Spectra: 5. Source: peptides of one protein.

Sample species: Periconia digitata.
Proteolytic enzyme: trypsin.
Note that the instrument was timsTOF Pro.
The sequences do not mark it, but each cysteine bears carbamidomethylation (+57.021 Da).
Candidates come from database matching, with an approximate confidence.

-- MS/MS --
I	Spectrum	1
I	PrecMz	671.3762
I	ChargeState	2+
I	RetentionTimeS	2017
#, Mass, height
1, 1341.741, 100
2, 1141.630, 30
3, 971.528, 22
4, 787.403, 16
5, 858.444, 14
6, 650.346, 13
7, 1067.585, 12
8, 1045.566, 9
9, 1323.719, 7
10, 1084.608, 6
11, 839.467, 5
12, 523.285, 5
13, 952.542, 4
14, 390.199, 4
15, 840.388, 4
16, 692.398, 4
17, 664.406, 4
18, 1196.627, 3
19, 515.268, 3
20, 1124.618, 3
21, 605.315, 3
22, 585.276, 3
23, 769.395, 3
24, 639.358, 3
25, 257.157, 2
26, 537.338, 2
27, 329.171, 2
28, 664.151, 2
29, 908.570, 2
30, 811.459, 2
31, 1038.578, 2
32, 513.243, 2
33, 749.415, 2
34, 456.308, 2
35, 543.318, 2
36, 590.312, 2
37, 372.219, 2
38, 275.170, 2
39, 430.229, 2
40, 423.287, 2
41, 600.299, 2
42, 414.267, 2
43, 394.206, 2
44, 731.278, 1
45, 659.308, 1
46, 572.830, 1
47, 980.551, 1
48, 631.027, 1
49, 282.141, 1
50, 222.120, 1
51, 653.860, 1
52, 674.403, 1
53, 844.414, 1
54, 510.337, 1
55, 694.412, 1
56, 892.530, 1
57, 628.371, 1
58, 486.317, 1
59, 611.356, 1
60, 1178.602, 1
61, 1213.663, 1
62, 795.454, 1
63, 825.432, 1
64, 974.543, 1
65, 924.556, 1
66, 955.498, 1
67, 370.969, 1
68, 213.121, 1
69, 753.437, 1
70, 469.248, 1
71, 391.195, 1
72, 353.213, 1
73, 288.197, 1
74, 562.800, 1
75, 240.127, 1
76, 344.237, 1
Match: SIGLIAHFLDQK 99%
Annotated peaks:
1341.741 → precursor
1141.630 → y10
971.528 → y8
787.403 → y6
858.444 → y7
650.346 → y5
1067.585 → b10
1084.608 → y9
839.467 → b8
952.542 → b9
390.199 → y3
692.398 → b7
664.406 → a7
1124.618 → y10-17
769.395 → y6-18
257.157 → y2-18
537.338 → b6-18
513.243 → internal-HFLD
275.170 → y2
394.206 → y6^2+
674.403 → b7-18
1178.602 → b11-17
924.556 → a9
353.213 → b4-18
562.800 → y10-17^2+

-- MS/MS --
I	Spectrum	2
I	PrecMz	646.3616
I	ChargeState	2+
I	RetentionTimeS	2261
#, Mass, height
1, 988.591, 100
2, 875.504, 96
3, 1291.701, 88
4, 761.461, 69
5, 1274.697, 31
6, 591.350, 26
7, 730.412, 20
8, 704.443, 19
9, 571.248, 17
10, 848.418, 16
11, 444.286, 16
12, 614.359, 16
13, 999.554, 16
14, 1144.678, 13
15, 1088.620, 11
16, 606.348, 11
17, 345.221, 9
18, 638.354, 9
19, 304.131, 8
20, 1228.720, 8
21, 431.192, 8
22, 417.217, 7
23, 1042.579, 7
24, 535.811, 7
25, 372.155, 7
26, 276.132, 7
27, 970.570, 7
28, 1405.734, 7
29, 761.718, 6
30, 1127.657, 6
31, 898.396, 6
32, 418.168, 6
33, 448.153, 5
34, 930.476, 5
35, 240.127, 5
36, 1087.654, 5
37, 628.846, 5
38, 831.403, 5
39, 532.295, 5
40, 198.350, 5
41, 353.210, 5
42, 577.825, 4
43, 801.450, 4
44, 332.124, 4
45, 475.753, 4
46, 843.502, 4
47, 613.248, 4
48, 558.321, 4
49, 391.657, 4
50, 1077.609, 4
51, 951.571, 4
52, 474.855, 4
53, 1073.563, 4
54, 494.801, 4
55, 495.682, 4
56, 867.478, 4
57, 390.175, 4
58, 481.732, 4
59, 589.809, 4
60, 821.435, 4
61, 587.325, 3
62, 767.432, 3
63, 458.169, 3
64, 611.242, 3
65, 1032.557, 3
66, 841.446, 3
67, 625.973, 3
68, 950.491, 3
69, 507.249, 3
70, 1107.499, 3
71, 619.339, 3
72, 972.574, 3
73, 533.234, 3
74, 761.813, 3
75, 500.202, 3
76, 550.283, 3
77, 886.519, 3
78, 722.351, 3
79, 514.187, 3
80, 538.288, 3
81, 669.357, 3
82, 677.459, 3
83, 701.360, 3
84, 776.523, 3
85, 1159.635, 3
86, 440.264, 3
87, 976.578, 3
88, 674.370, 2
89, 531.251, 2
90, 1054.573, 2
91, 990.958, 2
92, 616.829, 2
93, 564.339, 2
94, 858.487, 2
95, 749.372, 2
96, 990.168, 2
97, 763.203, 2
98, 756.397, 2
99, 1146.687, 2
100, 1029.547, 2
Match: M[+15.9949]GVLNGLFVLGR 99%
Annotated peaks:
988.591 → y9
875.504 → y8
1291.701 → precursor
761.461 → y7
591.350 → y5
704.443 → y6
571.248 → b6-17
848.418 → b8
444.286 → y4
614.359 → precursor-64^2+
1144.678 → y11
345.221 → y3
304.131 → b3
417.217 → b4
1042.579 → b10-18
535.811 → y10-17^2+
276.132 → a3
1127.657 → y11-17
930.476 → b9-17
1087.654 → y10
831.403 → b8-17
494.801 → y9^2+
701.360 → b7
531.251 → b5
564.339 → y11-17^2+
858.487 → y8-17

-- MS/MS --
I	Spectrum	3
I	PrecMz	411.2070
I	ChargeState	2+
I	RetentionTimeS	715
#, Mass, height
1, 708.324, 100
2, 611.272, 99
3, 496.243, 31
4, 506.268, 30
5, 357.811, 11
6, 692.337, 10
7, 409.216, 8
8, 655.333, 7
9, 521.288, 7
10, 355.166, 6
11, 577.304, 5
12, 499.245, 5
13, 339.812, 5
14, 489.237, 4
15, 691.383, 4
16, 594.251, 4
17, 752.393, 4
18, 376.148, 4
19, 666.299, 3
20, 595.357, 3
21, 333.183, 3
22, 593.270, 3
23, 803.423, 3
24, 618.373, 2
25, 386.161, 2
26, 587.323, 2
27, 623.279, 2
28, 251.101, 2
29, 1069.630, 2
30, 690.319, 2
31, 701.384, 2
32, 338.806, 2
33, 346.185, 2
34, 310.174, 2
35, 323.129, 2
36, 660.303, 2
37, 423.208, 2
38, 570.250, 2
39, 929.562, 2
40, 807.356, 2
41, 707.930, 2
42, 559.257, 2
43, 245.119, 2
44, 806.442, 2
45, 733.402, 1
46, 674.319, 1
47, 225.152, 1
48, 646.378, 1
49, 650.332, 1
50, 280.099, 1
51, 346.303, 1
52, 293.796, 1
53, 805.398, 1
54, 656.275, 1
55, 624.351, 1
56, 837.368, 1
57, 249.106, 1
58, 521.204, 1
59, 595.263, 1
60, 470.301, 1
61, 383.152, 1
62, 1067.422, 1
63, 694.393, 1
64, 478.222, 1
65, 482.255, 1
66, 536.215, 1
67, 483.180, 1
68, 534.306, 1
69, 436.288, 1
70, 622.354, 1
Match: LPDYASR 95%
Annotated peaks:
708.324 → y6
611.272 → y5
496.243 → y4
489.237 → b4
594.251 → y5-17
376.148 → internal-PDY
333.183 → y3
593.270 → y5-18
690.319 → y6-18
245.119 → y2-17

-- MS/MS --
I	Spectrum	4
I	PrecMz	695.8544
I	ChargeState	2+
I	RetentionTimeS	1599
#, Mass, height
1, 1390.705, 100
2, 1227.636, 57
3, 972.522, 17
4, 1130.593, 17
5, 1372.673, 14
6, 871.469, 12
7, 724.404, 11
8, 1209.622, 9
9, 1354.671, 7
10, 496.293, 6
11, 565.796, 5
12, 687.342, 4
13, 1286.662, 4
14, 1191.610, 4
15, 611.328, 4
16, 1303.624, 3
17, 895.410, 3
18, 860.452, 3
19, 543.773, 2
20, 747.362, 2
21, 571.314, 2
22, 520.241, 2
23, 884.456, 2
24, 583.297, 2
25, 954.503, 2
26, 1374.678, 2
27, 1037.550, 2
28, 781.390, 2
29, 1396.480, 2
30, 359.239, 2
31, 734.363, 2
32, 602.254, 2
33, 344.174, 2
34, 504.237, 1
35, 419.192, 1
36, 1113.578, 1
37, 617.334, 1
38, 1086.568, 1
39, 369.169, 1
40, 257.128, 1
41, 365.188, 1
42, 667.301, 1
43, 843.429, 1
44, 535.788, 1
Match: YPGTTFIDHALR 99%
Annotated peaks:
1390.705 → precursor
1227.636 → y11
972.522 → y8
1130.593 → y10
871.469 → y7
724.404 → y6
1209.622 → y11-18
496.293 → y4
565.796 → y10^2+
687.342 → precursor-17^2+
611.328 → y5
895.410 → b8
520.241 → b5
954.503 → y8-18
359.239 → y3
419.192 → b4
1113.578 → y10-17
667.301 → b6

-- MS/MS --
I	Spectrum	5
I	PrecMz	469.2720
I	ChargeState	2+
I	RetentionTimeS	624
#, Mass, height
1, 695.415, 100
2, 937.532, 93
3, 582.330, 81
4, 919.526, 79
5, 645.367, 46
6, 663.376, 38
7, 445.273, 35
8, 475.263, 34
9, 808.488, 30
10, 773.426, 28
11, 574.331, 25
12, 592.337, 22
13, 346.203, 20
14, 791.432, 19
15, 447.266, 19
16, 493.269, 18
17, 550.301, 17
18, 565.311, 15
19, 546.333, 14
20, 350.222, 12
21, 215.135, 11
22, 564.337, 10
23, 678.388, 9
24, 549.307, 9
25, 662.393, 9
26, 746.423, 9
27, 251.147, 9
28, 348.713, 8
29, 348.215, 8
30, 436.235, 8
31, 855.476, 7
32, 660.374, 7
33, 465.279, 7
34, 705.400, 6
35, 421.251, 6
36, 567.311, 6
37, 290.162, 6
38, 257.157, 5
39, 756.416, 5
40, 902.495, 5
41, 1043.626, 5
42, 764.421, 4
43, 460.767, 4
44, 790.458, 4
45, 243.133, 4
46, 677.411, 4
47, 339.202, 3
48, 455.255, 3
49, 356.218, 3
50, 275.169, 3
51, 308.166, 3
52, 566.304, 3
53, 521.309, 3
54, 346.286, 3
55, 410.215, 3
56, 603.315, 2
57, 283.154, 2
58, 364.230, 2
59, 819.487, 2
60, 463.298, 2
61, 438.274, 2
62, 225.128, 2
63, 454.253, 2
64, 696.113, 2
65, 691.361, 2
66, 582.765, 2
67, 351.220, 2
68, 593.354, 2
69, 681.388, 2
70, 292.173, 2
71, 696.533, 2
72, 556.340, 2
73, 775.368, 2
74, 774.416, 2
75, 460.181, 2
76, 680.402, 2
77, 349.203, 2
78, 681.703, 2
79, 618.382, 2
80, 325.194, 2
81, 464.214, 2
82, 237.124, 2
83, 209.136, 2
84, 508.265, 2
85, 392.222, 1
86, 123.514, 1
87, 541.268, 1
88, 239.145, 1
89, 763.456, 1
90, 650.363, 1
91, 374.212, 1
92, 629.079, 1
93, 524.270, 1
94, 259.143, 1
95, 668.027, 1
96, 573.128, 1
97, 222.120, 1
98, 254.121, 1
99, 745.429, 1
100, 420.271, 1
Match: EILHVAQK 99%
Annotated peaks:
695.415 → y6
937.532 → precursor
582.330 → y5
645.367 → b6-18
663.376 → b6
445.273 → y4
475.263 → b4-18
808.488 → y7
773.426 → b7-18
574.331 → b5-18
592.337 → b5
346.203 → y3
791.432 → b7
493.269 → b4
565.311 → y5-17
215.135 → a2
678.388 → y6-17
251.147 → internal-LH
348.215 → y6^2+
465.279 → a4
421.251 → internal-LHVA
257.157 → y2-18
460.767 → precursor-17^2+
243.133 → b2
356.218 → b3
275.169 → y2
308.166 → internal-HVA
283.154 → y5-17^2+
364.230 → internal-ILH
463.298 → internal-ILHV
774.416 → b7-17

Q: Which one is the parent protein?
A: ATP citrate synthase (PDIGIT_LOCUS504, A0A9W4XD58).

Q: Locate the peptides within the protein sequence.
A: EILHVAQK (160-167), YPGTTFIDHALR (244-255), LPDYASR (434-440), MGVLNGLFVLGR (606-617), SIGLIAHFLDQK (618-629).

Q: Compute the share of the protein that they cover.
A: The coverage comes to 51 of 666 residues, or 8%.